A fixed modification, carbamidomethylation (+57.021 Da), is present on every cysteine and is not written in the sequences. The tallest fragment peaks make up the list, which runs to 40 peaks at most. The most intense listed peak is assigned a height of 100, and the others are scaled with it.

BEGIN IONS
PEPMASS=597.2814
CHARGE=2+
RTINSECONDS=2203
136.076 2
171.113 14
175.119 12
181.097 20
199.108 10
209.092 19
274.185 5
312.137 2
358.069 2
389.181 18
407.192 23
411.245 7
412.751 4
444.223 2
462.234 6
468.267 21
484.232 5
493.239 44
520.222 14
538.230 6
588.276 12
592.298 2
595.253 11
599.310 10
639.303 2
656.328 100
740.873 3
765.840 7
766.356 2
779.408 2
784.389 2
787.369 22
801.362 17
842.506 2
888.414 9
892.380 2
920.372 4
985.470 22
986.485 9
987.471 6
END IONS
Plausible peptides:
1) (-17.03)-QPPTMGMGHVR [99%]
Theoretical neutral mass: 1192.5481 Da
Explained intensity: 85%
Bonds covered: 9 of 10
Organism: Homo sapiens
Observed mass: 1192.548 Da
Order taken from the database: Q1-P2
Ions assigned: 171.113 internal-PT-CO; 175.119 y1; 181.097 a2; 199.108 internal-PT; 209.092 b2; 274.185 y2; 389.181 b4-H2O; 407.192 b4; 411.245 y3; 468.267 y4; 484.232 y9-H2O++; 493.239 y9++; 520.222 b5-H2O; 538.230 b5; 588.276 p-H2O++; 595.253 b6; 599.310 y5; 639.303 y6-NH3; 656.328 y6; 787.369 y7; 888.414 y8; 892.380 a9; 920.372 b9; 985.470 y9

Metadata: Biological source: Homo sapiens. For these spectra the fragmentation method was HCD.